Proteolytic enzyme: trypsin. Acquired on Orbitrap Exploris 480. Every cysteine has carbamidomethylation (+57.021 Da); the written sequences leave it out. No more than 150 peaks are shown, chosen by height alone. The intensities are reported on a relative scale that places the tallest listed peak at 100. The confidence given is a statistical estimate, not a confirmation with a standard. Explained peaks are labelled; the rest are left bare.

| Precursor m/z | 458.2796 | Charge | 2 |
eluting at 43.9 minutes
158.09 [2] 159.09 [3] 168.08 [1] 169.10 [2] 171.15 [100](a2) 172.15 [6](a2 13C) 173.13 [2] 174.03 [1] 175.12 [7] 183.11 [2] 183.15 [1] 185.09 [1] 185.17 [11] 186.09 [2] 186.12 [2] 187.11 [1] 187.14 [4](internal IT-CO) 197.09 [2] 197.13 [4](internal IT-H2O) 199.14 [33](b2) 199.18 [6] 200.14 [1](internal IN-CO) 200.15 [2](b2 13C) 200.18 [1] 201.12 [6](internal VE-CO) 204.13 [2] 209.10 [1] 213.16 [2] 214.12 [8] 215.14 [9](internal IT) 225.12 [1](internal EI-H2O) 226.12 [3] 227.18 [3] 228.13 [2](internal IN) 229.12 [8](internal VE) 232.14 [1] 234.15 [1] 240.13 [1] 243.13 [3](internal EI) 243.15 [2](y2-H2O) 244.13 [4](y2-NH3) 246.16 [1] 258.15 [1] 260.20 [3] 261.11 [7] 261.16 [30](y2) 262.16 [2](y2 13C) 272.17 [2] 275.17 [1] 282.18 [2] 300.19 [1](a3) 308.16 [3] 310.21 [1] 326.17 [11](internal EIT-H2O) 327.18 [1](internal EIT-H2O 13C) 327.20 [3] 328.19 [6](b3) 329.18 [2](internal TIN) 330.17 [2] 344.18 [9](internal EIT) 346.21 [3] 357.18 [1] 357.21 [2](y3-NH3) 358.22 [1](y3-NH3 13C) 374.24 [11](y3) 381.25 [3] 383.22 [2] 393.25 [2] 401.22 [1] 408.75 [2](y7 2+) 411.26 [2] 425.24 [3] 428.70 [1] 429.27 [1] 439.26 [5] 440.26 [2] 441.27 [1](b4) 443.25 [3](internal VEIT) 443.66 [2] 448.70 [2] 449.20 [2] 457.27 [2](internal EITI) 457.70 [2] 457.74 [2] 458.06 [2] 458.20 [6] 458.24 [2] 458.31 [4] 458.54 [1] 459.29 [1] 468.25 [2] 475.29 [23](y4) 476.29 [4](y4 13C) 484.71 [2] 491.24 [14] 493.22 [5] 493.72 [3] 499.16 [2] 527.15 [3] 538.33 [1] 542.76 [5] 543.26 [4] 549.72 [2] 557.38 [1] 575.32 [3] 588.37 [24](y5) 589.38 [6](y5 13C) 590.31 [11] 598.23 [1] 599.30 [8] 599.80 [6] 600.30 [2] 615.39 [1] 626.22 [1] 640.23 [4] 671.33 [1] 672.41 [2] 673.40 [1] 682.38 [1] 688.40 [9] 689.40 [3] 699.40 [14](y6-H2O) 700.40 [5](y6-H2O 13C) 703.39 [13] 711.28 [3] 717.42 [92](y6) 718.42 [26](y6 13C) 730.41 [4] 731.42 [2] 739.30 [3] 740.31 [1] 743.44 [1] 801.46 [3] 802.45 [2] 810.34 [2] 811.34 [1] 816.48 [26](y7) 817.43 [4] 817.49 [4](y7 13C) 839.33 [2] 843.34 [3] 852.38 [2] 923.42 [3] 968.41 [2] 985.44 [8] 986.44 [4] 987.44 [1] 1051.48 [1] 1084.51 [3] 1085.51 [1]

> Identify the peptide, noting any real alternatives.
VVEITINK
Match probability: 0.99